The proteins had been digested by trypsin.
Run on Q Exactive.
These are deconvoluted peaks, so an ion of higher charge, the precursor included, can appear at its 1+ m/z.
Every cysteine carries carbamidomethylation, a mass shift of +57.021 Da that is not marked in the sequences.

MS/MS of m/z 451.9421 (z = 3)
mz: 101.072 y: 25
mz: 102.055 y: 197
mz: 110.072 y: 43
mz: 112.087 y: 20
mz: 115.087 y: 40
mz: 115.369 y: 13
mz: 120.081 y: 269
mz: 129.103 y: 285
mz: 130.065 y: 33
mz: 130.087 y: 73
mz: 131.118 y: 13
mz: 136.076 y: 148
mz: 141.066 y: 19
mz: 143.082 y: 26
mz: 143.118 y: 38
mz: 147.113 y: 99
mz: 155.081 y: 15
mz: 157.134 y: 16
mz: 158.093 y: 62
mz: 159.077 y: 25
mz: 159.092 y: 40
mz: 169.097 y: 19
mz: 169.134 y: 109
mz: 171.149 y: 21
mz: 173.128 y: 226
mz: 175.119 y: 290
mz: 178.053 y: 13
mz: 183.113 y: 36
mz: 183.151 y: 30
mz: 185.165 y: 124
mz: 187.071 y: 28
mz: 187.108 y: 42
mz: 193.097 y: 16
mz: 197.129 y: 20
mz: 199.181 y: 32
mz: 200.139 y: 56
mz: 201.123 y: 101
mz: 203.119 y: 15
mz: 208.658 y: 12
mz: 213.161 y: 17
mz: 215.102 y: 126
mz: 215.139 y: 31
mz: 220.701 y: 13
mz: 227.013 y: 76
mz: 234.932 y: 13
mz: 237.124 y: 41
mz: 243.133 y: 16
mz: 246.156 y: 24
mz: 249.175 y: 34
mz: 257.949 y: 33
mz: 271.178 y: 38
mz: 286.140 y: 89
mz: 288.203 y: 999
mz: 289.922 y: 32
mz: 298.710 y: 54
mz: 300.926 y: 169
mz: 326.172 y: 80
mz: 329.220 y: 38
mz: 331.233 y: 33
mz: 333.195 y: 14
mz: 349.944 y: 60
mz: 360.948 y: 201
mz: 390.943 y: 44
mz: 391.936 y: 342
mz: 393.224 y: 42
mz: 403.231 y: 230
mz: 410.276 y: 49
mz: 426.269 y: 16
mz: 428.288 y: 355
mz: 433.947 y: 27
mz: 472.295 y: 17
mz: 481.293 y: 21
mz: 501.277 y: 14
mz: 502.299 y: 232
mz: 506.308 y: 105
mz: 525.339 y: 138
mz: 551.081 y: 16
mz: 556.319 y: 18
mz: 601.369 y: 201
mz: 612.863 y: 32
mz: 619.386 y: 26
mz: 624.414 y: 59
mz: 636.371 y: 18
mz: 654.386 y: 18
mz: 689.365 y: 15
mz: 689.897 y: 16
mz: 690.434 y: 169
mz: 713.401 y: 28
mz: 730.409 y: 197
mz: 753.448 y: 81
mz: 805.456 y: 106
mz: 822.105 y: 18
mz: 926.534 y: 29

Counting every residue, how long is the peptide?
12 residues in total.

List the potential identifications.
SLKVPVEVVDLR (99%)

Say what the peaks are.
imm. E at 102.055, imm. R-NH3 at 112.087, y1-NH3 at 158.093, internal-VP-CO at 169.134, a2 at 173.128, y1 at 175.119, b2-H2O at 183.113, internal-VD-CO at 187.108, internal-VP at 197.129, b2 at 201.123, internal-VD at 215.102, y2-NH3 at 271.178, y2 at 288.203, internal-PVE at 326.172, b3 at 329.220, y3 at 403.231, b4-H2O at 410.276, b4 at 428.288, y4 at 502.299, b5 at 525.339, y5 at 601.369, b6 at 624.414, y6 at 730.409, b7 at 753.448, y8 at 926.534

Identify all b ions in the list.
b2, b3, b4, b5, b6 and b7.